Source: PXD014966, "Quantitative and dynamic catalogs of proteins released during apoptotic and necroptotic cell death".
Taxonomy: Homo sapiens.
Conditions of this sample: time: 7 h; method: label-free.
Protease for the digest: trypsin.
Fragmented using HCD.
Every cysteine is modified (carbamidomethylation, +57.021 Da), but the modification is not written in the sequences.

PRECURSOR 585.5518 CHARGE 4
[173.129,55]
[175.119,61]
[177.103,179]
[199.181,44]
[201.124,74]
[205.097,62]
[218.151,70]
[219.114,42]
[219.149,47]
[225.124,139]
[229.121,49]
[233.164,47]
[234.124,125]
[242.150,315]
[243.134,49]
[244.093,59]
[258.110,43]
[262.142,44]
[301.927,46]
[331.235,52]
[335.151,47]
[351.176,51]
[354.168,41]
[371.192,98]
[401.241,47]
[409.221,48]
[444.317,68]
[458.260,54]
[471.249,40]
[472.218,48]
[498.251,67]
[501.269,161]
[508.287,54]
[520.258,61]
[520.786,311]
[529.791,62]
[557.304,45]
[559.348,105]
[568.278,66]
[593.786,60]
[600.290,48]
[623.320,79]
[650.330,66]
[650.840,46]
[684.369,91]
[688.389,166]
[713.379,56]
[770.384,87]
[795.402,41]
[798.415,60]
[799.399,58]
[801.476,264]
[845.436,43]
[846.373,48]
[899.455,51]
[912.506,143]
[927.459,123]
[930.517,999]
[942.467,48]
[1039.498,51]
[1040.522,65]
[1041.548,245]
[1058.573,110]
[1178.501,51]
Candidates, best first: {"RIEGEVNEILFCQLHPEQK": "90%"}
Elemental formula: C102H163N29O32S
Calculated mass: 2338.1740 Da
Precursor mass error: +1.8 ppm
Matched intensity: 15%
Bonds covered: 8 of 18
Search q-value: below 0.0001
From protein: eEF1A lysine and N-terminal methyltransferase (METTL13, Q8N6R0)
Location: 641-659
Species: Homo sapiens
Neutral mass: 2338.178 Da
Order taken from the database: R1-G4, E5-V6, C12-H15, P16-K19
Fragment annotation: 501.269 (y4+), 520.258 (y8++), 568.278 (b5-NH3+), 593.786 (y9++), 650.330 (y10++), 650.840 (b11++), 684.369 (b6+), 798.415 (b7+), 899.455 (a8+), 927.459 (b8+), 942.467 (y15++), 1039.498 (y8+), 1040.522 (b9+)